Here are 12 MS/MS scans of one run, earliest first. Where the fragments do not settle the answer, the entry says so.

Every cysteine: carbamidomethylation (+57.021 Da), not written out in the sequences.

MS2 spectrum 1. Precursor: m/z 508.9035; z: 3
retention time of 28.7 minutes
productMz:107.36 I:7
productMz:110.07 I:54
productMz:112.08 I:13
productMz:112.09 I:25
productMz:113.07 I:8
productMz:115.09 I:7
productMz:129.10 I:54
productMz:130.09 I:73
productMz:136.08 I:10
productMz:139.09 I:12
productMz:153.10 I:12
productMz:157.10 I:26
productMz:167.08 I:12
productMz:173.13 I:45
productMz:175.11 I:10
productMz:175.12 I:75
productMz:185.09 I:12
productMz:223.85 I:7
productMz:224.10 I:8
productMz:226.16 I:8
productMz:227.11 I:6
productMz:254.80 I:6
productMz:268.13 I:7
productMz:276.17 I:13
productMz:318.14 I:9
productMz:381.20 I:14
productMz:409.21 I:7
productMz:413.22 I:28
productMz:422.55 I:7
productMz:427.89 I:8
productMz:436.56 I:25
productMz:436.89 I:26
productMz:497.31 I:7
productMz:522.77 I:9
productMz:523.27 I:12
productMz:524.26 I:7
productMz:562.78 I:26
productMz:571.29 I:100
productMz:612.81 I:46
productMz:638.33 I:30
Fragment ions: 571.29 [y9²⁺], 175.12 [y1], 110.07 [imm(H)], 612.81 [y10-H3PO4²⁺], 638.33 [y5], 413.22 [y3], 562.78 [y9-NH3²⁺], 112.09 [imm(R-NH3)], 381.20 [y9³⁺], 276.17 [y2], 523.27 [y4-H2O], 185.09 [b2-H2O], 175.11 [a2], 136.08 [imm(Y)], 522.77 [y8²⁺], 524.26 [y4-NH3]
Candidates, best first:
1) TTT[Phospho]PSRYPQHTR | 0.90
Modifications: phosphorylation on T3 | Explained intensity: 54%

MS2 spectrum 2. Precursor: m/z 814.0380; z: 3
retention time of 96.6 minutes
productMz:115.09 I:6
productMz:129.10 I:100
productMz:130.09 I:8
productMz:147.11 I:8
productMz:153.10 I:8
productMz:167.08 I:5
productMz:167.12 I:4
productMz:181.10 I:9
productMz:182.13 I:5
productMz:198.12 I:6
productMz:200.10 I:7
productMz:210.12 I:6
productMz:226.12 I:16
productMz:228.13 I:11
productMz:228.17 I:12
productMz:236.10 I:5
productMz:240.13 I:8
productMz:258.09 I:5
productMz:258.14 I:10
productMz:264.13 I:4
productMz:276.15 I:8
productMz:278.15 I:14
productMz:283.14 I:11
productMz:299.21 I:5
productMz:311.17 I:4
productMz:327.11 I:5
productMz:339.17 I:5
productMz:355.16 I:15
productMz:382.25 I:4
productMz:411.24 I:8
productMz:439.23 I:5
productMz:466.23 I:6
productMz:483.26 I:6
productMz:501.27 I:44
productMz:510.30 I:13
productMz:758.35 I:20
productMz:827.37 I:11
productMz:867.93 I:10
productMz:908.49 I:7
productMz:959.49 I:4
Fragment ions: 129.10 [y1-H2O], 501.27 [y4], 758.35 [y6], 355.16 [int PQE], 510.30 [b5-H3PO4], 228.17 [b2], 827.37 [y7-H3PO4], 867.93 [y17-H3PO4²⁺], 258.14 [y2-H2O], 130.09 [y1-NH3], 276.15 [y2], 147.11 [y1], 483.26 [y4-H2O], 339.17 [int PGPS], 299.21 [b3]
Candidates, best first:
1) VKAQT[Phospho]PPGPSLSGSKS[Phospho]PCPQEK | 0.75

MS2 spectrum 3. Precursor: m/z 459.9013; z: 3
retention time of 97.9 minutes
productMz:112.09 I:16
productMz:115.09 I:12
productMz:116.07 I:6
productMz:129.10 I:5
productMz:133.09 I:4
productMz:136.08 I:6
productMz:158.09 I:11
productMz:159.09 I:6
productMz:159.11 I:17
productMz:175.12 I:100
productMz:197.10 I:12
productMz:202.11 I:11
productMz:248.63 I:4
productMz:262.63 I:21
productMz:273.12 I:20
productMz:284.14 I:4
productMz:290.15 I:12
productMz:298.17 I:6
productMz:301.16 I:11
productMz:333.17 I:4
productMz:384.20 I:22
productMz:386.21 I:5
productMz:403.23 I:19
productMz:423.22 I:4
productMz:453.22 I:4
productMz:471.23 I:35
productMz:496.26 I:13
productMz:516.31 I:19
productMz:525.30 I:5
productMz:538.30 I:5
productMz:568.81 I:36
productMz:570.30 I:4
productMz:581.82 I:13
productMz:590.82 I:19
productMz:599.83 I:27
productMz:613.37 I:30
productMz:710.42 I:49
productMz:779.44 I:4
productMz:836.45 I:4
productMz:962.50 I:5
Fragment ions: 175.12 [y1], 710.42 [y6], 613.37 [y5], 273.12 [y2-NH3], 590.82 [y11-H3PO4²⁺], 403.23 [y3], 516.31 [y4], 159.11 [a2], 112.09 [imm(R-NH3)], 290.15 [y2], 301.16 [int SGR], 158.09 [y1-NH3], 386.21 [y3-NH3], 570.30 [b6-H3PO4], 779.44 [y7-H3PO4]
Candidates, best first:
1) VSGRTS[Phospho]PPLLDR | 0.85
2) VS[Phospho]GRTSPPLLDR | 0.10
3) VSGRT[Phospho]SPPLLDR | 0.05
The doubt is over which residue is modified.
Modifications: phosphorylation on S6 | Explained intensity: 55%

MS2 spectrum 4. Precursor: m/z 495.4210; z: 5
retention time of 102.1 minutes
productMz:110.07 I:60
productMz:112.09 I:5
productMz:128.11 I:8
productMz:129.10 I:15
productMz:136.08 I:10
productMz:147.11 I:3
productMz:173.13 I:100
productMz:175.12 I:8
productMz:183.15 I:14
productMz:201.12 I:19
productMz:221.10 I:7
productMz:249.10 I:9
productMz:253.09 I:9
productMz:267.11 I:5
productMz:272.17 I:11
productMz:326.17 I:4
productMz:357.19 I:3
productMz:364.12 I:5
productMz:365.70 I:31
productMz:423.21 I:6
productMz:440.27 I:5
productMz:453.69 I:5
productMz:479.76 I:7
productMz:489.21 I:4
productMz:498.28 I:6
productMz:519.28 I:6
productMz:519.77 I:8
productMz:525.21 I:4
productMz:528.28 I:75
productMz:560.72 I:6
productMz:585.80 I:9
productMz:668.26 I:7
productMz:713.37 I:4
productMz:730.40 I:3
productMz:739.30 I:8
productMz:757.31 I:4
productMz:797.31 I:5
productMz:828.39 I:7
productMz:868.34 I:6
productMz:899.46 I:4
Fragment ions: 173.13 [a2], 528.28 [y9²⁺], 110.07 [imm(H)], 365.70 [y6²⁺], 201.12 [b2], 272.17 [y2], 249.10 [int EH-H2O], 585.80 [y10²⁺], 253.09 [int HD], 175.12 [y1], 519.77 [y9-NH3²⁺], 479.76 [y8²⁺], 828.39 [y7-NH3], 519.28 [y9-H2O²⁺], 423.21 [y7²⁺], 498.28 [y4-NH3], 267.11 [int EH], 112.09 [imm(R-NH3)], 326.17 [int DPL], 713.37 [y6-NH3], 730.40 [y6]
Candidates, best first:
1) SLAPDRS[Phospho]DDEHDPLDNTSRPR | 0.90
Modifications: phosphorylation on S7 | Explained intensity: 76%

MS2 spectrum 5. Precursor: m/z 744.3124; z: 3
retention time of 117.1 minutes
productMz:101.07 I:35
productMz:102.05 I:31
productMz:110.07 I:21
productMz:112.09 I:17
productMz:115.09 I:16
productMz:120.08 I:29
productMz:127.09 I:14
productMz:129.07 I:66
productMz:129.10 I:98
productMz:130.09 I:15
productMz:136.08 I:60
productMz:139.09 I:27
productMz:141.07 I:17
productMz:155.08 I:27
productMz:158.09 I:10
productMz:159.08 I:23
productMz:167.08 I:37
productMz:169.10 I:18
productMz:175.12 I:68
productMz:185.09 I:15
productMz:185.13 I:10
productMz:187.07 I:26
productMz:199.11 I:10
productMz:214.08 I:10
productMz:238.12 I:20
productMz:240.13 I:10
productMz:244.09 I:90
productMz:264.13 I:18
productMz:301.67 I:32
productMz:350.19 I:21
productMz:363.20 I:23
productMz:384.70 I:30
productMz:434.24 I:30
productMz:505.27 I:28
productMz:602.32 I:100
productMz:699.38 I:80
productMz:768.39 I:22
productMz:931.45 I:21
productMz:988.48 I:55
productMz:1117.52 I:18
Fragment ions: 602.32 [y6], 244.09 [b3], 699.38 [y7], 175.12 [y1], 129.07 [b2], 136.08 [imm(Y)], 988.48 [y10-H3PO4], 101.07 [a2], 301.67 [y6²⁺], 102.05 [imm(E)], 384.70 [y8-H3PO4²⁺], 434.24 [y4], 505.27 [y5], 155.08 [int GP], 187.07 [int AD], 159.08 [int GT], 363.20 [y3], 768.39 [y8-H3PO4], 350.19 [y7²⁺], 1117.52 [y11-H3PO4], 169.10 [int PA], 141.07 [int GT-H2O], 112.09 [imm(R-NH3)], 127.09 [int GP-CO], 240.13 [int PAA], 199.11 [int PT], 158.09 [y1-NH3]
Candidates, best first:
1) GADAGSSGGTGPTEGYS[Phospho]PPAASTR | 0.99
Modifications: phosphorylation on S17 | Explained intensity: 74%

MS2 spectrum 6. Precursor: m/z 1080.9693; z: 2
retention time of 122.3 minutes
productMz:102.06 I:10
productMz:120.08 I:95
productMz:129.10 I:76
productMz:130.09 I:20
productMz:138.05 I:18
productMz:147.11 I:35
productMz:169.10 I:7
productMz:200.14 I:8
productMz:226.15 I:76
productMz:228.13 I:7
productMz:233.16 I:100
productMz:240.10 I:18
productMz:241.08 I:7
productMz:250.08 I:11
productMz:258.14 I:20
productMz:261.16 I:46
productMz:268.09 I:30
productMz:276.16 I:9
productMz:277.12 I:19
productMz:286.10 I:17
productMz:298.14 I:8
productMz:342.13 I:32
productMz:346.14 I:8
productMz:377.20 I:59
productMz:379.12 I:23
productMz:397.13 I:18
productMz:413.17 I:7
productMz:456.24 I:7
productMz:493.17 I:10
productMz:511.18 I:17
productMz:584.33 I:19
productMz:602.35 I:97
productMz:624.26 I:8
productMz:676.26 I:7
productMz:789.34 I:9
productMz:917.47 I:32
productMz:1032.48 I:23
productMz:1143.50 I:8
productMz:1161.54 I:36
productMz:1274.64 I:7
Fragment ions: 233.16 [a2], 602.35 [y5], 120.08 [imm(F)], 129.10 [y1-H2O], 226.15 [int PK], 377.20 [y3], 261.16 [b2], 1161.54 [y10], 147.11 [y1], 917.47 [y8], 130.09 [y1-NH3], 258.14 [y2-H2O], 277.12 [int FE], 584.33 [y5-H2O], 102.06 [imm(E)], 276.16 [y2], 789.34 [b7-H3PO4], 200.14 [int NI-CO], 228.13 [int NI], 456.24 [int PKTE]
Candidates, best first:
1) LFESS[Phospho]ENIEDSNNPKTEK | 0.55
2) LFES[Phospho]SENIEDSNNPKTEK | 0.40
The doubt is over which residue is modified.

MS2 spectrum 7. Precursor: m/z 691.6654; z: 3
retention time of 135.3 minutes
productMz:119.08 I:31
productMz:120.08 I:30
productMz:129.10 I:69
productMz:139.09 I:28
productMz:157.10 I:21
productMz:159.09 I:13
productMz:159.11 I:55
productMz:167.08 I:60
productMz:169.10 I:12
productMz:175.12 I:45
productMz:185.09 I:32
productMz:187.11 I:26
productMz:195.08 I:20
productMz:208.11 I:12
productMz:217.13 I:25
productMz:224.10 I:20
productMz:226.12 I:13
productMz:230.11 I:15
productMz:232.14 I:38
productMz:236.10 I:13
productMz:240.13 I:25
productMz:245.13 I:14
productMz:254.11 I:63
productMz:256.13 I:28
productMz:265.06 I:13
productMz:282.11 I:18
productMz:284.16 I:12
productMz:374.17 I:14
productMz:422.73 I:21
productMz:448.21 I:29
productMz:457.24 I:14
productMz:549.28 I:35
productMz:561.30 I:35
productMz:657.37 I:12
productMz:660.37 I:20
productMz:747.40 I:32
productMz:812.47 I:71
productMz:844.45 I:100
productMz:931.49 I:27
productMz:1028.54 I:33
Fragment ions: 812.47 [y7], 175.12 [y1], 120.08 [imm(F)], 230.11 [b2], 657.37 [y11²⁺]
Candidates, best first:
1) TQS[Phospho]TFDPFEKPANQVKR | 0.55
2) TQST[Phospho]FDPFEKPANQVKR | 0.20
3) T[Phospho]QSTFDPFEKPANQVKR | 0.15
The doubt is over which residue is modified.

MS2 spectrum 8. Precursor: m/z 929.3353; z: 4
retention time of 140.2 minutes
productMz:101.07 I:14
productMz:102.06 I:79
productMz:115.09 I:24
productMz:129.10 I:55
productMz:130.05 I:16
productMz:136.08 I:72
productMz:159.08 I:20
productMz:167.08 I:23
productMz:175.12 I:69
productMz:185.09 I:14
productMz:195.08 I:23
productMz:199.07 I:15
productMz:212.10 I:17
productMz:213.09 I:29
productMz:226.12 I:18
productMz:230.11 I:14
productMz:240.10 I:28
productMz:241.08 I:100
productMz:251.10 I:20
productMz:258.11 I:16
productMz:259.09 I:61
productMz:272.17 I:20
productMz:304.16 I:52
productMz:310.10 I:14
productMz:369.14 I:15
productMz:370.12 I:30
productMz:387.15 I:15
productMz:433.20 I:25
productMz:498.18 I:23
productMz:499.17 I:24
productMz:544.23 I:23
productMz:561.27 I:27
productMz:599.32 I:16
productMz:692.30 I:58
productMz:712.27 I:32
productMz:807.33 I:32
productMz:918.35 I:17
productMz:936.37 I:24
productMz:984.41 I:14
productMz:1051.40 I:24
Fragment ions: 241.08 [b2-NH3], 102.06 [imm(E)], 136.08 [imm(Y)], 175.12 [y1], 259.09 [int EE], 692.30 [y5], 304.16 [y2], 712.27 [b6-H2O], 807.33 [y6], 370.12 [b3-NH3], 240.10 [b2-H2O], 561.27 [y4], 433.20 [y3], 499.17 [b4-NH3], 1051.40 [y8], 936.37 [y7], 498.18 [b4-H2O], 544.23 [y4-NH3], 918.35 [y7-H2O], 258.11 [b2], 369.14 [b3-H2O], 387.15 [b3], 101.07 [a1], 230.11 [a2]
Candidates, best first:
1) QEEEVDYES[Phospho]EEEEEREGEENDDEDMQEER | 0.90
Modifications: phosphorylation on S9 | Explained intensity: 72%

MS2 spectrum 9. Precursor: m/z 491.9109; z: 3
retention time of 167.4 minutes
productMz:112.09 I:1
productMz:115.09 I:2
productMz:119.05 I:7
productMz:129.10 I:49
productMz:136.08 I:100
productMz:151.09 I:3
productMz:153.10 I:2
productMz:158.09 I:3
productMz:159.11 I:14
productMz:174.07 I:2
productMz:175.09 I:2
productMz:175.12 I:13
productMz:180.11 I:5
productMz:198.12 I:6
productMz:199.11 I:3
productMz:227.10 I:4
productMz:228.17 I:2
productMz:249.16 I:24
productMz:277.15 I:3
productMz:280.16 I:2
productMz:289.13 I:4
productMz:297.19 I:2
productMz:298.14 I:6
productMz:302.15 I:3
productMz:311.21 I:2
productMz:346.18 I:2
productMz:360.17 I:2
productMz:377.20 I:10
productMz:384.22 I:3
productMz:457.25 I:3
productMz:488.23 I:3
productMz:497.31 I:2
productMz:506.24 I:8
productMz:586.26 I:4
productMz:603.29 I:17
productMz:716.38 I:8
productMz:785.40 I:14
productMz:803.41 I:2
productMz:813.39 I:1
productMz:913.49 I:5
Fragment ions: 136.08 [imm(Y)], 249.16 [a2], 603.29 [y5], 785.40 [y7-H3PO4], 175.12 [y1], 377.20 [y3], 716.38 [y6], 506.24 [y4], 298.14 [int PEA], 913.49 [y8-H3PO4], 586.26 [y5-NH3], 289.13 [y2-NH3], 227.10 [int PE], 199.11 [int PE-CO], 457.25 [y8-H3PO4²⁺], 158.09 [y1-NH3], 277.15 [b2], 488.23 [y4-H2O], 302.15 [y5²⁺], 346.18 [b3-H2O], 360.17 [y3-NH3], 228.17 [int VK], 112.09 [imm(R-NH3)]
Candidates, best first:
1) YLSVKS[Phospho]LPEAMR | 0.95
Modifications: phosphorylation on S6 | Explained intensity: 70%

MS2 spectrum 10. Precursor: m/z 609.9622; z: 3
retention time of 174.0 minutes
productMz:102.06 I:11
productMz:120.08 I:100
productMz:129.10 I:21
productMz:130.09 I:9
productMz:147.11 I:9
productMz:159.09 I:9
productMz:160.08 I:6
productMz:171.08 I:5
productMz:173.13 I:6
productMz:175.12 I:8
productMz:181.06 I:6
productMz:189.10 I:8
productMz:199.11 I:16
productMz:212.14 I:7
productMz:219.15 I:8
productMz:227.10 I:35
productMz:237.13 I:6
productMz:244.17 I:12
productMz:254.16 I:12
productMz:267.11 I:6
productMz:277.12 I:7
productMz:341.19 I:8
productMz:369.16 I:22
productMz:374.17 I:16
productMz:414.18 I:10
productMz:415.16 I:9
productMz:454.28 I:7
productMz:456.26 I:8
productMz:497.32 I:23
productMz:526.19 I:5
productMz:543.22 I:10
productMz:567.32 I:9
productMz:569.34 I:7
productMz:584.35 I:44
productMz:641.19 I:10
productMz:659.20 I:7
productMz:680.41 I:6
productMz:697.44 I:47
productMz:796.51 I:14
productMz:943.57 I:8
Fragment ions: 120.08 [imm(F)], 697.44 [y6], 584.35 [y5], 227.10 [int EP], 497.32 [y4], 129.10 [y1-H2O], 199.11 [int EP-CO], 374.17 [int FEP], 796.51 [y7], 254.16 [int PR], 244.17 [y2], 102.06 [imm(E)], 641.19 [b5-H2O], 147.11 [y1], 567.32 [y5-NH3], 130.09 [y1-NH3], 341.19 [int SPR], 943.57 [y8], 277.12 [int FE], 454.28 [int ISPR], 659.20 [b5], 680.41 [y6-NH3]
Candidates, best first:
1) QSS[Phospho]FEPEFVISPRPK | 0.50
2) QS[Phospho]SFEPEFVISPRPK | 0.50
The doubt is over which residue is modified.

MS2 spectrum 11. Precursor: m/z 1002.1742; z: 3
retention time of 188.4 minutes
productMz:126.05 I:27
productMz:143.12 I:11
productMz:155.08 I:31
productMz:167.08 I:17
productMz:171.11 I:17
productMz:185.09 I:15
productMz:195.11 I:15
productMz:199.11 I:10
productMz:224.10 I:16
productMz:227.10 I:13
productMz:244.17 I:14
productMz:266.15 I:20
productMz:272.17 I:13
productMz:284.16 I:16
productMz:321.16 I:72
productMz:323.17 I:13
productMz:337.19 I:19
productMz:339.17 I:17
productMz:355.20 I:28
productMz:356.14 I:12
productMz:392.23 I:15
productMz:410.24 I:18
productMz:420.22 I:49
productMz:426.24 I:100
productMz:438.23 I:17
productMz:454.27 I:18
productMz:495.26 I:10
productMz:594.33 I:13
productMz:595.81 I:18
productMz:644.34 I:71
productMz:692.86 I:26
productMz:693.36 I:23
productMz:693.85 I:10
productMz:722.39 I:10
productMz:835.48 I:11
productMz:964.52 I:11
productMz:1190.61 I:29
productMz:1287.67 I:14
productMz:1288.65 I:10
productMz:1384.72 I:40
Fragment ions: 426.24 [y4], 644.34 [y12-H3PO4²⁺], 1384.72 [y13-H3PO4], 155.08 [int PG], 1190.61 [y11-H3PO4], 355.20 [b4-H2O], 692.86 [y13-H3PO4²⁺], 266.15 [int PSV-H2O], 595.81 [y11-H3PO4²⁺], 454.27 [b5-H2O], 171.11 [b2], 167.08 [int PS-H2O], 339.17 [int PGPS], 438.23 [int PGPSV], 284.16 [int PSV], 185.09 [int PS], 195.11 [int PP], 244.17 [a3], 1287.67 [y12-H3PO4], 272.17 [y2], 594.33 [y6-H3PO4], 227.10 [int PE], 356.14 [int PEE], 835.48 [y8-H3PO4], 143.12 [a2], 964.52 [y9-H3PO4], 722.39 [y7-H3PO4], 199.11 [int TP], 495.26 [y5-H3PO4]
Candidates, best first:
1) AVTTVTQSTPVPGPSVPPPEELQVS[Phospho]PGPR | 0.90
Modifications: phosphorylation on S25 | Explained intensity: 70%

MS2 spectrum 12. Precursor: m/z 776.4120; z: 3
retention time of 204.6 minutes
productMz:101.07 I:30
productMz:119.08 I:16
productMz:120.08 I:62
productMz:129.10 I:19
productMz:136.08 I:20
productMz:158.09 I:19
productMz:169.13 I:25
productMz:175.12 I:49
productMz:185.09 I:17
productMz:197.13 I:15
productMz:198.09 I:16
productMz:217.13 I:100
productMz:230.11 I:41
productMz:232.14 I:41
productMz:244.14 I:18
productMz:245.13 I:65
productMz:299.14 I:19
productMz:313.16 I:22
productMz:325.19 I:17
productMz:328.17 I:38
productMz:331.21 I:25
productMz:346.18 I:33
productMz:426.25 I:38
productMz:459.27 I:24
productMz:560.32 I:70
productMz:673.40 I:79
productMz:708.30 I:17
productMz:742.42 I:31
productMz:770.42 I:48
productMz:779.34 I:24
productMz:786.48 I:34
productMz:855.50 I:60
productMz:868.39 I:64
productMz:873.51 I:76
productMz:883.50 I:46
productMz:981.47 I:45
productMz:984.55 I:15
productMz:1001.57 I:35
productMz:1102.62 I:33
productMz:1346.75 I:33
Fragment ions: 217.13 [int PF-CO], 673.40 [y6], 873.51 [y8], 560.32 [y5], 245.13 [int PF], 868.39 [b8], 120.08 [imm(F)], 855.50 [y8-H2O], 175.12 [y1], 883.50 [b9-H3PO4], 981.47 [b9], 230.11 [int TQ], 232.14 [y2], 328.17 [int PFT-H2O], 426.25 [b4-H3PO4], 1001.57 [y9], 786.48 [y7], 346.18 [int PFT], 1346.75 [y12], 1102.62 [y10], 101.07 [imm(Q)], 331.21 [y3], 779.34 [b7-H2O], 459.27 [y4], 313.16 [b3-H3PO4], 158.09 [y1-NH3], 244.14 [b2], 708.30 [b6-H2O], 984.55 [y9-NH3]
Candidates, best first:
1) RSS[Phospho]LTTAALPFTQSILTQVGR | 0.75
2) RS[Phospho]SLTTAALPFTQSILTQVGR | 0.20
The doubt is over which residue is modified.

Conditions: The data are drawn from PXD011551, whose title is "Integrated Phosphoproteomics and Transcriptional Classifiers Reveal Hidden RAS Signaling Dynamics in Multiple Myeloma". Sample species: Homo sapiens. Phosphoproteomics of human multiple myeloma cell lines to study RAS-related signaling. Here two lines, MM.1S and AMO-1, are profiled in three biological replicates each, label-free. Sample conditions: health: multiple myeloma; strain: MM.1S; extract: phosphopeptide enrichment (Fe3+-IMAC). The peptides come from proteins digested with trypsin. Acquisition: HCD on Q Exactive Plus.